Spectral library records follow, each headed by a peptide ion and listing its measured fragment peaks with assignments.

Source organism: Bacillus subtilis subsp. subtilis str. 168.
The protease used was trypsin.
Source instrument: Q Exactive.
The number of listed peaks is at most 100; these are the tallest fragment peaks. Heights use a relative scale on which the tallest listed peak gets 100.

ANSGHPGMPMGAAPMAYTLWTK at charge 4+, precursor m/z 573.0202
101.071, int 23
104.017, int 11
104.053, int 9 M immonium
110.072, int 15 H immonium
115.087, int 7
116.071, int 6 y2-17^2+
119.050, int 5
120.081, int 22
125.235, int 3
127.087, int 5
129.066, int 17
129.103, int 18 y1-18
130.033, int 3
130.065, int 3
130.087, int 12 y1-17
136.076, int 100 Y immonium
141.066, int 10
143.118, int 6
146.118, int 9
147.113, int 13 y1
153.102, int 34
155.081, int 9
159.091, int 9 W immonium
169.061, int 10 b2-17
169.135, int 5
171.113, int 7
173.129, int 54
175.119, int 13
183.472, int 4
186.088, int 12 b2
186.124, int 10
187.144, int 11
197.129, int 6
201.106, int 26
201.124, int 12
210.494, int 6
210.519, int 7
212.105, int 6
213.032, int 7
214.119, int 7
217.134, int 13
224.042, int 4
229.100, int 21
235.145, int 10
240.098, int 10
245.129, int 6 a3
248.161, int 18 y2
249.160, int 55
277.155, int 33
286.122, int 11 int PGM
290.173, int 3
300.138, int 8 int APM
311.136, int 10 b7^2+
316.812, int 3
321.651, int 4
336.158, int 3
357.161, int 3 int PMGA
428.195, int 4 int PMGAA
432.226, int 9
434.238, int 13 y3
440.215, int 7
452.201, int 3
467.199, int 4 b5
477.234, int 5
528.296, int 4
529.295, int 7
547.323, int 4 y4
550.279, int 10
607.304, int 43
648.376, int 8 y5
686.361, int 12
706.371, int 25
752.313, int 7 b8
799.447, int 6
800.447, int 8
811.431, int 8 y6
833.440, int 4
834.441, int 7
856.430, int 3
869.438, int 39
880.458, int 6
882.467, int 16 y7
1014.571, int 4
1032.493, int 6
1108.517, int 4
Certainty: 99%

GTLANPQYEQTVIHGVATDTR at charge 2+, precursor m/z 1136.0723
112.037, int 2
115.086, int 3
175.119, int 7 y1
185.129, int 3 int LA
198.123, int 3 int PQ-28
211.071, int 5
226.118, int 16 int PQ
254.150, int 33 b3-18
272.161, int 13 b3
276.167, int 100 y2
289.545, int 2
293.110, int 2
299.135, int 2
299.172, int 5 int LAN
305.031, int 2
309.119, int 3
326.147, int 2
327.129, int 3
341.180, int 2
343.196, int 7 b4
359.602, int 1
361.188, int 1
389.181, int 6 int PQY
391.193, int 6 y3
394.209, int 2
412.217, int 8
422.200, int 4
439.230, int 5 b5-18
440.214, int 5 b5-17
457.241, int 4 b5
492.241, int 6 y4
518.222, int 8 int PQYE
537.266, int 3 b6-17
547.465, int 2
563.278, int 24 y5
646.286, int 5 int PQYEQ
662.342, int 2 y6
665.328, int 3 b7-17
682.348, int 2 b7
719.368, int 37 y7
720.505, int 2
828.389, int 7 b8-17
845.416, int 2 b8
846.400, int 4
856.429, int 53 y8
964.955, int 3
969.510, int 36 y9
1068.578, int 12 y10
1096.537, int 4
1169.626, int 16 y11
1252.647, int 3
1285.620, int 2
1297.696, int 9 y12
1298.677, int 6
1426.725, int 10 y13
1427.746, int 10
1539.735, int 6
1552.743, int 4
1589.798, int 9 y14
1590.781, int 7
1814.897, int 17 y16
1814.916, int 19
1929.961, int 2
1996.966, int 2
2255.101, int 5
Certainty: 99%

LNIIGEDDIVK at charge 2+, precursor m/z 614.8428
120.081, int 7
124.021, int 3
129.103, int 8 y1-18
130.087, int 4 y1-17
147.113, int 7 y1
159.077, int 12
163.698, int 3
171.839, int 4
183.114, int 13
191.851, int 3
192.069, int 4
200.140, int 16 a2
201.242, int 4
211.109, int 5 b2-17
211.771, int 5
211.795, int 7
224.042, int 12
228.113, int 3
228.135, int 100 b2
246.184, int 7 y2
296.198, int 7
341.219, int 21 b3
359.270, int 4 y3
417.126, int 6 int GEDD
472.021, int 15
752.520, int 3
775.388, int 28 y7
776.373, int 4
888.471, int 30 y8
1001.565, int 5 y9
1186.701, int 6
Certainty: 99%